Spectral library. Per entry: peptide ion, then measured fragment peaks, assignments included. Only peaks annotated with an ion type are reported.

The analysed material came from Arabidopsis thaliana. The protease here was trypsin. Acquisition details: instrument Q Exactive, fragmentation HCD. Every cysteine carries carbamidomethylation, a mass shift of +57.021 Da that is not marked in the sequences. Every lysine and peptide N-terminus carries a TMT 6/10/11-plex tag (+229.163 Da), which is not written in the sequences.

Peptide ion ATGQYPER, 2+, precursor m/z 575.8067
[136.075,31] "Imm-Y"
[158.091,10] "y1-NH3"
[175.119,97] "y1"
[199.106,8] "PE-CO internal"
[227.101,15] "PE internal"
[230.170,70] "whole tag"
[273.211,17] "a1"
[287.131,9] "y2-NH3"
[301.206,25] "b1"
[366.174,9] "y6-H2O++"
[384.187,62] "y3-NH3"
[401.213,21] "y3"
[402.253,10] "b2"
[459.272,11] "b3"
[547.253,13] "y4-NH3"
[559.340,20] "a4"
[564.273,11] "y4"
[566.802,17] "prec-H2O++"
[567.289,15] "prec-NH3++"
[587.334,99] "b4"
[722.404,35] "a5"
[733.370,7] "b5-NH3"
[749.358,23] "y6"
[750.397,100] "b5"
[850.404,37] "y7"
[948.491,18] "a7"
[976.484,45] "b7"
Certainty: confident

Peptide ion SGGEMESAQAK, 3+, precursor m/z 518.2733
[102.054,2] "Imm-E"
[104.053,2] "Imm-M"
[159.076,6] "SA internal"
[200.102,5] "AQ internal"
[224.160,2] "y2++"
[230.170,14] "whole tag"
[261.090,5] "EM internal"
[287.134,2] "SAQ internal"
[317.203,3] "b1"
[374.223,2] "b2"
[376.275,51] "y1"
[431.244,8] "b3"
[447.312,78] "y2"
[532.292,14] "a4"
[557.359,4] "y3-H2O"
[558.345,26] "y3-NH3"
[560.286,100] "b4"
[575.371,42] "y3"
[629.387,3] "y4-NH3"
[646.409,12] "y4"
[663.333,11] "a5"
[673.315,4] "b5-H2O"
[691.328,57] "b5"
[716.419,4] "y5-NH3"
[733.440,12] "y5"
[792.376,11] "a6"
[820.371,36] "b6"
[879.405,7] "a7"
[889.392,26] "b7-H2O"
[907.403,18] "b7"
[950.450,4] "a8"
[960.432,3] "b8-H2O"
[978.439,7] "b8"
Certainty: confident

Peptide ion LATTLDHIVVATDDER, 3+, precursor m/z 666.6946
[110.071,56] "Imm-H"
[158.092,2] "y1-NH3"
[175.119,10] "y1"
[223.155,3] "HI-CO internal"
[225.098,5] "DH-CO internal"
[229.118,2] "LD internal"
[230.170,6] "whole tag"
[251.151,2] "HI internal"
[253.092,3] "DH internal"
[287.136,1] "y2-NH3"
[304.161,34] "y2"
[343.254,4] "b1"
[366.176,2] "LDH internal"
[414.291,3] "b2"
[419.188,8] "y3"
[482.275,4] "b7-H2O++"
[491.281,54] "b7++"
[497.327,2] "b3-H2O"
[515.338,6] "b3"
[534.216,1] "y4"
[547.825,13] "b8++"
[597.358,8] "b9++"
[598.371,6] "b4-H2O"
[616.387,13] "b4"
[635.256,5] "y5"
[646.891,2] "b10++"
[689.275,1] "y6-NH3"
[701.470,1] "a5"
[706.300,17] "y6"
[711.453,1] "b5-H2O"
[729.471,9] "b5"
[805.362,31] "y7"
[844.497,100] "b6"
[886.427,2] "y8-H2O"
[904.436,62] "y8"
[953.555,2] "a7"
[963.544,2] "b7-H2O"
[981.553,6] "b7"
[1017.518,18] "y9"
[1269.599,1] "y11"
Certainty: confident